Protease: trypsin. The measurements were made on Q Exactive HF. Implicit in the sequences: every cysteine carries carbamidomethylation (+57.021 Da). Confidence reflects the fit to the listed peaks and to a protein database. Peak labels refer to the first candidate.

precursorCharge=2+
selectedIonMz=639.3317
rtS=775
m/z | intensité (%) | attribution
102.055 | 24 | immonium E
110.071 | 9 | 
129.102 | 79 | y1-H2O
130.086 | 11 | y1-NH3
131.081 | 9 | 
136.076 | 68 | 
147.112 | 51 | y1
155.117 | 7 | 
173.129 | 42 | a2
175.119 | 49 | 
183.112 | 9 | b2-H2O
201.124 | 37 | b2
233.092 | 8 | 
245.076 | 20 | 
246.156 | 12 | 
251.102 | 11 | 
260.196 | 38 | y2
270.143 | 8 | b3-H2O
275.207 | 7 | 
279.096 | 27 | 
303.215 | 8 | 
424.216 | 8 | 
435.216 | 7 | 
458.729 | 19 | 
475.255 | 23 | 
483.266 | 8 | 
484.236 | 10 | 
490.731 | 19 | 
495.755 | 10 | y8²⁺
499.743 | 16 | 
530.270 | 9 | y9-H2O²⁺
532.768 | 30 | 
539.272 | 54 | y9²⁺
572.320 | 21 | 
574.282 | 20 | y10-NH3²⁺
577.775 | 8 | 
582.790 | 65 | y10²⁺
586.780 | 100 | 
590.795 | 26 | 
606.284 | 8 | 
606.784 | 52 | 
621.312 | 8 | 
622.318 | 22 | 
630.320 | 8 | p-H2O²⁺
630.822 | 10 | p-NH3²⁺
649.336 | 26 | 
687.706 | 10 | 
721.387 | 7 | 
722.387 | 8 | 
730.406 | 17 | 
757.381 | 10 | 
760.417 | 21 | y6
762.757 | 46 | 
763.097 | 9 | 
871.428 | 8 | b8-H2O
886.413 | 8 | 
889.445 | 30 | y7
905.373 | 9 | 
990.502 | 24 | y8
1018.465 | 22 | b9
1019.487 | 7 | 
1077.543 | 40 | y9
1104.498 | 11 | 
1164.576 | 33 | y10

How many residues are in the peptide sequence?
Residue count: 11.

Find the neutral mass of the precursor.
It is 1276.649 Da, since (m/z − 1.00728) × 2 gives that value.

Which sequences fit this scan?
ISSTEENKEIK
Match confidence: near certain

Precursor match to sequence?
The theoretical value, m/z 639.3328, yields a relative error of -1.7 ppm.

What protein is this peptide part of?
C2H2-type domain-containing protein (A0A7M7Q9W6), residues 342 to 352 (shared; other genes: 3).